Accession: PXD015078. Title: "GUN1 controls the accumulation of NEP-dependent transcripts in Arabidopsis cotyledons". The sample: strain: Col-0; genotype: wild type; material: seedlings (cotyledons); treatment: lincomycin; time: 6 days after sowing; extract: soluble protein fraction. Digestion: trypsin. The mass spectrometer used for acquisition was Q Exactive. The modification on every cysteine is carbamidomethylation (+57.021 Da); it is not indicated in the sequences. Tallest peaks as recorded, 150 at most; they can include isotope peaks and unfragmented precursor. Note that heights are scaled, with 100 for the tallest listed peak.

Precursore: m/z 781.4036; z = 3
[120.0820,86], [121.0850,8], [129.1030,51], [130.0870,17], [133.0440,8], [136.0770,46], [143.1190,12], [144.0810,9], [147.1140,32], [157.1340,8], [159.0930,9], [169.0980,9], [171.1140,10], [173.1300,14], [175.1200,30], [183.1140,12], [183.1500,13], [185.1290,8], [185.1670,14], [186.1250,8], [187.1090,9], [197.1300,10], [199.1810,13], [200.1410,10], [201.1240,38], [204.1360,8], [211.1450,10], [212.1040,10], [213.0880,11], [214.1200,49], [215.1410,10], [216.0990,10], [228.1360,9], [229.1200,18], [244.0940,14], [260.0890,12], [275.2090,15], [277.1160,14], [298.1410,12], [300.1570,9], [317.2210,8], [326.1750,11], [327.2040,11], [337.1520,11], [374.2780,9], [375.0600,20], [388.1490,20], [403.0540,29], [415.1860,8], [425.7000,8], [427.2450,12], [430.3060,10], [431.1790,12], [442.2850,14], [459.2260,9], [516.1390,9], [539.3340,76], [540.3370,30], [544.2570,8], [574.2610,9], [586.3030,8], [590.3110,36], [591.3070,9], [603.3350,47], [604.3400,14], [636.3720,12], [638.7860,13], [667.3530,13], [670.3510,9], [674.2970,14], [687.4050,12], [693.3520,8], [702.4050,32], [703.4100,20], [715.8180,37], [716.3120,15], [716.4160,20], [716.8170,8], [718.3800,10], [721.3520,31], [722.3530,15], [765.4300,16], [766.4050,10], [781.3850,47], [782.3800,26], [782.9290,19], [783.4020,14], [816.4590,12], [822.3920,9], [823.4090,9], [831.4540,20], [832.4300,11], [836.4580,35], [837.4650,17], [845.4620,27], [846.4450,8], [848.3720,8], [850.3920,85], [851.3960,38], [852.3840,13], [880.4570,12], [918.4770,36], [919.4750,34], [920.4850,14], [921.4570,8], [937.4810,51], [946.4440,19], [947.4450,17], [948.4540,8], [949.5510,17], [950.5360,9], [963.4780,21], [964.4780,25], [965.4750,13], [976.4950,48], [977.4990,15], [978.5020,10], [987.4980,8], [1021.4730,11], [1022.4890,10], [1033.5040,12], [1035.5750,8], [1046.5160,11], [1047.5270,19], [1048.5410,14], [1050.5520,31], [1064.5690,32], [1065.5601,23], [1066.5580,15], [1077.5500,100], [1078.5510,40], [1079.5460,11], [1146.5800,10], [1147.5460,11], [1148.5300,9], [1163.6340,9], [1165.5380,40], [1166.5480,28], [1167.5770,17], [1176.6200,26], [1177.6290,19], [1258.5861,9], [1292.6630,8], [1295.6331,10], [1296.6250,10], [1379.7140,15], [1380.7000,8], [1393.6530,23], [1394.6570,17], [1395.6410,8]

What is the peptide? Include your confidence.
RAQAYMELSDLDLAEFDVKK [very likely]

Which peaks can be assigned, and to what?
120.0820 → imm F
850.3920 → b7
129.1030 → y1-H2O
136.0770 → imm Y
1165.5380 → b10
851.3960 → b7 M+1
590.3110 → b5
836.4580 → y7
1064.5690 → y9
147.1140 → y1
721.3520 → b6
1166.5480 → b10 M+1
964.4780 → b8 M+1
1393.6530 → b12
963.4780 → b8
946.4440 → b8-NH3
947.4450 → b8-NH3 M+1
837.4650 → y7 M+1
949.5510 → y8
130.0870 → y1-NH3
1394.6570 → b12 M+1
722.3530 → b6 M+1
1379.7140 → y12
275.2090 → y2
965.4750 → b8 M+2
431.1790 → int. SDLD
636.3720 → y5
427.2450 → b4
300.1570 → int. DLA
374.2780 → y3
574.2610 → b10-H2O++
948.4540 → b8-NH3 M+2
693.3520 → a6
425.7000 → b7++
121.0850 → imm F M+1

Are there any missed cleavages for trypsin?
Yes, 2: after R1 and K19.

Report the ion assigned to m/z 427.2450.
What appears at m/z 427.2450 is b4, namely the first 4 residues (RAQA), charge 1+.

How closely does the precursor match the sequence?
Theory gives m/z 781.3947; the error is then +11.3 ppm.